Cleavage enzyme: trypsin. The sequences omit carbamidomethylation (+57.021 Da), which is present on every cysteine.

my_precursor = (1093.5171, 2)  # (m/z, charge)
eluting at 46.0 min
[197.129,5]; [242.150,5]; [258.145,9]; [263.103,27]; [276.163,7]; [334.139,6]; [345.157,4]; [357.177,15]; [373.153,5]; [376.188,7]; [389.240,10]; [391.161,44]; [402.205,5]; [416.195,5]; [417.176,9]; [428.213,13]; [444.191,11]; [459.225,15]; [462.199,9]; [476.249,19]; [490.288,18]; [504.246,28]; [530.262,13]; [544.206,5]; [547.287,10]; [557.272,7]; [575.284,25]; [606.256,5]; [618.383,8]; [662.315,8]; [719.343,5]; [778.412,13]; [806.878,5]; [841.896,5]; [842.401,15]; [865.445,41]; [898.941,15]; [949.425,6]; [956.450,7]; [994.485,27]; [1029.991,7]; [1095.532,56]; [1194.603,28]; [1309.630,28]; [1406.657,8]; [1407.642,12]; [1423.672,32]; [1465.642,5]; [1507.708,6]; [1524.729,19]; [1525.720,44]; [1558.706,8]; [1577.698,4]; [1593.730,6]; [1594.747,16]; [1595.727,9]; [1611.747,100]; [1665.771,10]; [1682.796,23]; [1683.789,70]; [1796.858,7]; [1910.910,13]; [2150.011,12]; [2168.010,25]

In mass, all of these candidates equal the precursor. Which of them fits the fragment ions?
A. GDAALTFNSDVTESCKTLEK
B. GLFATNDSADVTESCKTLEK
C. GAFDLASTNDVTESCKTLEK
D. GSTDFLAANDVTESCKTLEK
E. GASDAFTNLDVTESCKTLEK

Option C, GAFDLASTNDVTESCKTLEK.

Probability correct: 0.99
Fragment ions:
389.240  y3
490.288  y4
618.383  y5
778.412  y6
865.445  y7
994.485  y8
1095.532  y9
1194.603  y10
1309.630  y11
1423.672  y12
1524.729  y13
1611.747  y14
1682.796  y15
841.896  y15^2
391.161  b4
504.246  b5
575.284  b6
662.315  b7
258.145  y2-H2O
1406.657  y12-NH3
1507.708  y13-NH3
1593.730  y14-H2O
1665.771  y15-NH3
373.153  b4-H2O
557.272  b6-H2O
476.249  a5
547.287  a6
263.103  int FD
334.139  int AFD
376.188  int FDL